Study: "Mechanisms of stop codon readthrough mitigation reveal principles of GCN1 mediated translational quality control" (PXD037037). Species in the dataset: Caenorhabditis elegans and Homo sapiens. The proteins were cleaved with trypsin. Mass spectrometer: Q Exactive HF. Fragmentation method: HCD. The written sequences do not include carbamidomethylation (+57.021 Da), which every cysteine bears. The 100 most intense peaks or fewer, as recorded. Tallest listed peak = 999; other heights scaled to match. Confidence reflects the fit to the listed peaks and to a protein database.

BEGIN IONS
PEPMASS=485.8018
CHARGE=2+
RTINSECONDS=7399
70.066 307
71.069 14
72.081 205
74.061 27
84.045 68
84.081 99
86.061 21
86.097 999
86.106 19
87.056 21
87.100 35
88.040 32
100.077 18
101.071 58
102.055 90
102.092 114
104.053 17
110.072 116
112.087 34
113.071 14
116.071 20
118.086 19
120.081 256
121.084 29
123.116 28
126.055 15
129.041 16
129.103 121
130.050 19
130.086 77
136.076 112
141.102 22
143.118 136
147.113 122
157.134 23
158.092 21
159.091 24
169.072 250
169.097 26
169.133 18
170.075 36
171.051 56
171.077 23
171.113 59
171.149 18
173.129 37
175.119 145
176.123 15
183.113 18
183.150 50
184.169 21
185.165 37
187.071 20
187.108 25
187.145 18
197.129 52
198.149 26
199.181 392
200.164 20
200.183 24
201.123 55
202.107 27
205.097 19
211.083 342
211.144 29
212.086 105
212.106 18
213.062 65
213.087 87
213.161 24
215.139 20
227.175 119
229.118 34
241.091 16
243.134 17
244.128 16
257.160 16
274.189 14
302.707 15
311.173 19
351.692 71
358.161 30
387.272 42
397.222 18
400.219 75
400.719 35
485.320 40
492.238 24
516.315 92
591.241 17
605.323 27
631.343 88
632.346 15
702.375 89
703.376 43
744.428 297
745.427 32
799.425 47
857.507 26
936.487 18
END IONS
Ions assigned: {"175.119": "y1", "274.189": "y2", "387.272": "y3", "516.315": "y4", "631.343": "y5", "744.428": "y6", "857.507": "y7", "227.175": "b2", "158.092": "y1-NH3", "257.160": "y2-NH3", "199.181": "a2", "358.161": "int(LDE)", "72.081": "Imm-V", "84.045": "Imm-E-H2O", "86.097": "Imm-L/I", "88.040": "Imm-D", "102.055": "Imm-E", "112.087": "Imm-R-NH3", "87.100": "Imm-L/I isotope", "176.123": "y1 isotope", "200.183": "a2 isotope", "632.346": "y5 isotope", "745.427": "y6 isotope"}
Peptide candidates:
  LILDEIVR 99%
Monoisotopic mass: 969.5859 Da; Precursor mass error: +3.3 ppm; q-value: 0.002; Protein: Ku domain-containing protein (cku-70, Q9U2D2); Taxon: Caenorhabditis elegans; Order not shown by the fragments: none